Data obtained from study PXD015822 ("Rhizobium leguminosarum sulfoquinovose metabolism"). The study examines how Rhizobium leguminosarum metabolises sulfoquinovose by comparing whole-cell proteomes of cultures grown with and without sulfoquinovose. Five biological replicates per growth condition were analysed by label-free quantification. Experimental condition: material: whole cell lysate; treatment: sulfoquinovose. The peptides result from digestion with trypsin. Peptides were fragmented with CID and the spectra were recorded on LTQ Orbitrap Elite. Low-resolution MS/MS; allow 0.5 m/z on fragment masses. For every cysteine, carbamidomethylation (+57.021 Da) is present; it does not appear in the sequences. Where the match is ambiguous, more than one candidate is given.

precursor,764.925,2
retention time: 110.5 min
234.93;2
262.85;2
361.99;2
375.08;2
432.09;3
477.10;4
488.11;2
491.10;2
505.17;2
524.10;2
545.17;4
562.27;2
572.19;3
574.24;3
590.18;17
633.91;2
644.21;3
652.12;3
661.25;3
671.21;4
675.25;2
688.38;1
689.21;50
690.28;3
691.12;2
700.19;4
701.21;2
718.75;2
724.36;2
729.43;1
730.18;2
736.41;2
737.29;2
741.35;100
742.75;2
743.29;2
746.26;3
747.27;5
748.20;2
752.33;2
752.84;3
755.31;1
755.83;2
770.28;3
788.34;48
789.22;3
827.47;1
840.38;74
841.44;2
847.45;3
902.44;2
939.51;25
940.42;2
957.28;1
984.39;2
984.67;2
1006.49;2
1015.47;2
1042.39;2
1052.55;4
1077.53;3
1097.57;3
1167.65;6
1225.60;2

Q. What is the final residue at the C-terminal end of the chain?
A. R = arginine.

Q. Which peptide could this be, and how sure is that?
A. DFVDLVVPVLQER, probability 0.90

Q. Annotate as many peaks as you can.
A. y3 = 432.09 | y4 = 545.17 | y5 = 644.21 | y6 = 741.35 | y7 = 840.38 | y8 = 939.51 | y9 = 1052.55 | y10 = 1167.65 | b3 = 361.99 | b4 = 477.10 | b5 = 590.18 | b6 = 689.21 | b7 = 788.34 | b9 = 984.39 | b10 = 1097.57 | b11 = 1225.60 | b5-H2O = 572.19 | b6-H2O = 671.21 | b7-H2O = 770.28 | a6 = 661.25 | b6 isotope = 690.28 | b7 isotope = 789.22 | y7 isotope = 841.44 | y8 isotope = 940.42

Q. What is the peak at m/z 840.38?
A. That peak, m/z 840.38, is y7: the last 7 residues (VPVLQER), charge 1+.

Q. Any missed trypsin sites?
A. No missed cleavages.